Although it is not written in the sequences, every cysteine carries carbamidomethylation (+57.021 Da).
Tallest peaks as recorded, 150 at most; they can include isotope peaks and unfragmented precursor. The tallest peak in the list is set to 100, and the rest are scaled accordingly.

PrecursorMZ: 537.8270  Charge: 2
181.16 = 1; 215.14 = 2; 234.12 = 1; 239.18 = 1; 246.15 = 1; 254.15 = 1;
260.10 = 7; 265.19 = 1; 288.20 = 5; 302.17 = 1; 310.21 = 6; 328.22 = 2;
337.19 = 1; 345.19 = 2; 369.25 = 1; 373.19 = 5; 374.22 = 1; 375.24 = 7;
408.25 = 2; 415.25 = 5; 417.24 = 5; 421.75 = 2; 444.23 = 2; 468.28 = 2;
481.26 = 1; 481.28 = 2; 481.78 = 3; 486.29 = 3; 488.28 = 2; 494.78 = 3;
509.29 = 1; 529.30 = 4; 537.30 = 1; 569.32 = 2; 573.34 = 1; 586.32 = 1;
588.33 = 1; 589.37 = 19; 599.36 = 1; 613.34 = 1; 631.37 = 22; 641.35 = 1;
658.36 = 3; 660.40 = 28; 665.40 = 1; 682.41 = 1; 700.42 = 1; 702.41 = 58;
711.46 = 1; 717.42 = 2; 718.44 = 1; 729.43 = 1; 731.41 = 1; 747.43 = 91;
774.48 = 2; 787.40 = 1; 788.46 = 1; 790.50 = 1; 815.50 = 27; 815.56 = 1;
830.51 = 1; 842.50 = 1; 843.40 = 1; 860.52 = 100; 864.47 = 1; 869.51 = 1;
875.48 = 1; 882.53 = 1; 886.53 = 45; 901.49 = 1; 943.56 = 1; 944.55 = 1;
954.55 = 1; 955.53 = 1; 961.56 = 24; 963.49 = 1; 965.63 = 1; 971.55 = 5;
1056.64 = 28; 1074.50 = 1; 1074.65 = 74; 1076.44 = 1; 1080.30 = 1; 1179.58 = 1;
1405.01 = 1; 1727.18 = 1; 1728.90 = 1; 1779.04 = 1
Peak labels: 215.14: b2, 288.20: y2, 310.21: b3-H2O, 328.22: b3, 374.22: y6 2+, 375.24: y3, 415.25: b4, 421.75: y7-H2O 2+, 468.28: b5-H2O, 481.28: y8 2+, 486.29: b5, 589.37: y4, 660.40: y5, 682.41: b6-H2O, 700.42: b6, 729.43: y6-H2O, 747.43: y6, 842.50: y7-H2O, 860.52: y7, 882.53: b8-H2O, 943.56: y8-H2O, 944.55: y8-NH3, 961.56: y8, 1074.65: prec
Candidates, best first:
1. LTLSAK(+86.04)SIR: 0.90
PTMs: hydroxyisobutyrylation on K6
Formula: C47H87N13O15
Monoisotopic mass: 1073.6445 Da
Precursor mass error: -4.7 ppm
Bonds covered: 7 of 8
Source protein: Aspartoacylase (Aspa, Q8R3P0)
Residues: 300-308
Neutral mass: 1073.639 Da
Residues whose order the peaks leave open: I8-R9

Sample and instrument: The sample comes from Mus musculus. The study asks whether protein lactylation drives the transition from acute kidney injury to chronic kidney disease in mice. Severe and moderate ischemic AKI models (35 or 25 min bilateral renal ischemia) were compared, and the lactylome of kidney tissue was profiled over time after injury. Experimental condition: material: kidney. Protein cleavage by trypsin. Spectra from timsTOF Pro. Peaks come from MaxQuant's processed lists, in which most multiply charged fragments are given as 1+.